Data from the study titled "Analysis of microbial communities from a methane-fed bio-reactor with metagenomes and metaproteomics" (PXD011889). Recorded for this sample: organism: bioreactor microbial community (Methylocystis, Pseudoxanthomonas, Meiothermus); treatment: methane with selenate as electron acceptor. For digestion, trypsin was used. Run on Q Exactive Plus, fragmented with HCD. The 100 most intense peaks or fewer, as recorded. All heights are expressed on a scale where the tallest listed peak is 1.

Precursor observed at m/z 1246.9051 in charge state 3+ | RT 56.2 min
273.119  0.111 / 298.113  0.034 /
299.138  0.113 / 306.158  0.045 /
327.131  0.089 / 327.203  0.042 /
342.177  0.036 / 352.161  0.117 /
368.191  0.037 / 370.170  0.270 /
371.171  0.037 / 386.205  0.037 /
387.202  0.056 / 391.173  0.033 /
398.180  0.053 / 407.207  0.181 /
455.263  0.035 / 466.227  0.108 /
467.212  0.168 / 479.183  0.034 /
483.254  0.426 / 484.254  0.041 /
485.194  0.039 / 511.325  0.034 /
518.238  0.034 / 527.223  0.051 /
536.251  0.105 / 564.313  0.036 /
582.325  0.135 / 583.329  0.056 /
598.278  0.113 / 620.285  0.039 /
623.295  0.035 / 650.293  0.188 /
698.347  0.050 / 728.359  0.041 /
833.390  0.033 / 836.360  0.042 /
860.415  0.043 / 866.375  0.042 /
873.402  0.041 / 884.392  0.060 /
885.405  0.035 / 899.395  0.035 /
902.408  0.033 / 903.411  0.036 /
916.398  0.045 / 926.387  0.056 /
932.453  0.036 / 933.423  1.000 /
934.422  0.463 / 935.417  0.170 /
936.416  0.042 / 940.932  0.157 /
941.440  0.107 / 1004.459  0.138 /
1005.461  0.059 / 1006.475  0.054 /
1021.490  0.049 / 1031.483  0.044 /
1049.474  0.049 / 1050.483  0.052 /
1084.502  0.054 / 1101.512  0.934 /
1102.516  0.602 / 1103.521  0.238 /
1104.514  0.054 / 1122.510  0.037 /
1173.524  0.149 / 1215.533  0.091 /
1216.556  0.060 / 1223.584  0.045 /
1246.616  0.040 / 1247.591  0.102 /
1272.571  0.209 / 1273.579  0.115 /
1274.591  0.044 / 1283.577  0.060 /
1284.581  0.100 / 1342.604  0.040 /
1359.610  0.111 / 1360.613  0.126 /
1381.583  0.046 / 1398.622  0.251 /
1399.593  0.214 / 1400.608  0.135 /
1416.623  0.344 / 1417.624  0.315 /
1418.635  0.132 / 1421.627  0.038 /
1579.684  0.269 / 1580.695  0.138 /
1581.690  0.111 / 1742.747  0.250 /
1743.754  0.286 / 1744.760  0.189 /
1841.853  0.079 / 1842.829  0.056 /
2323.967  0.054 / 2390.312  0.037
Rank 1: IGGGTNWGWFAYDSGTNLVYYGSGNPAPWNETMR
Estimated confidence: 90%
PTMs: none
Theoretical neutral mass: 3737.6634 Da
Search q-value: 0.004
Precursor neutral mass: 3737.693 Da
Order not shown by the fragments: I1-T5, N6-L18, M33-R34
Annotation:
933.42	y7
1101.51	y9
1102.52	y9+i
934.42	y7+i
1416.62	y13
1417.62	y13+i
1743.75	y15+i
1579.68	y14
1398.62	y13-H2O
1742.75	y15
1103.52	y9+2i
1399.59	y13-NH3
1272.57	y11
1744.76	y15+2i
650.29	y5
407.21	y3
467.21	y7²⁺
1004.46	y8
1580.70	y14+i
1418.64	y13+2i
1360.61	y12+i
1273.58	y11+i
299.14	internal YY-CO
1581.69	y14+2i
273.12	internal GTN
1359.61	y12
536.25	y4
1215.53	y10
327.13	internal YY
1841.85	y16
1005.46	y8+i
1084.50	y9-NH3
398.18	internal PWN
527.22	internal PWNE
306.16	y2
916.40	y7-NH3
1274.59	y11+2i
836.36	y6
327.20	internal NLV
1342.60	y12-NH3
386.21	b5
368.19	b5-H2O
518.24	y4-H2O
391.17	internal GWF